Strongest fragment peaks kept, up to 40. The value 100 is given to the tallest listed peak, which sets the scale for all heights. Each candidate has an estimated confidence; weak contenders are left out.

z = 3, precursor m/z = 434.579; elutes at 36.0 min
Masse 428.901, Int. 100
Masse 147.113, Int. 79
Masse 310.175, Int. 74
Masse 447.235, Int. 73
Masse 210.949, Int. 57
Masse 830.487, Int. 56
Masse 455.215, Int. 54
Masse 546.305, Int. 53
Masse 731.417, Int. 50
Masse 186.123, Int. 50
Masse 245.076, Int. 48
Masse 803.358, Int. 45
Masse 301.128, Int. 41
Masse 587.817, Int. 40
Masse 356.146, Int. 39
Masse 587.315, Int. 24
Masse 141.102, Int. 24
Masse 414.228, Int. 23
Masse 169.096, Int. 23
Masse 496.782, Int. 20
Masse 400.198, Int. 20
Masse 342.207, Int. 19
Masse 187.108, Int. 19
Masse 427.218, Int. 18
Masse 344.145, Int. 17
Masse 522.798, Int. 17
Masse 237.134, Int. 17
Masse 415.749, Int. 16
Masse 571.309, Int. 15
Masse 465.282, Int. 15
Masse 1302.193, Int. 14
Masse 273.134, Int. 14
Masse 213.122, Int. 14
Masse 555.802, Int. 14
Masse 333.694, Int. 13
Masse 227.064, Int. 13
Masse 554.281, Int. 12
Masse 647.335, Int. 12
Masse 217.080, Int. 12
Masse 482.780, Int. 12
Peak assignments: 147.113 y1, 310.175 y2, 447.235 y3, 546.305 y4, 731.417 y5, 830.487 y6, 415.749 y6^2, 465.282 y7^2, 522.798 y8^2, 587.315 y9^2, 571.309 b5, 496.782 b8^2, 356.146 b3-NH3, 455.215 b4-NH3, 554.281 b5-NH3, 428.901 parent-NH3^3, 217.080 internal-ED-CO, 227.064 internal-ED-H2O, 237.134 internal-VH, 245.076 internal-ED, 273.134 internal-HY-CO, 301.128 internal-HY, 344.145 internal-EDV, 400.198 internal-VHY
Possible peptides:
1. KEDVVK(+57.02)VHYK (probable)
Chemical formula: C59H96N16O17
Monoisotopic mass: 1300.7139 Da
Order not shown by the fragments: none

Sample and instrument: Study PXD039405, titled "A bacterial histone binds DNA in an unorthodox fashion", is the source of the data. The sample: organism: Bdellovibrio bacteriovorus; material: cells; extract: whole cell extract; method: Q Exactive, HCD, 120 min gradient. The sample was digested using trypsin. Dissociation method: HCD.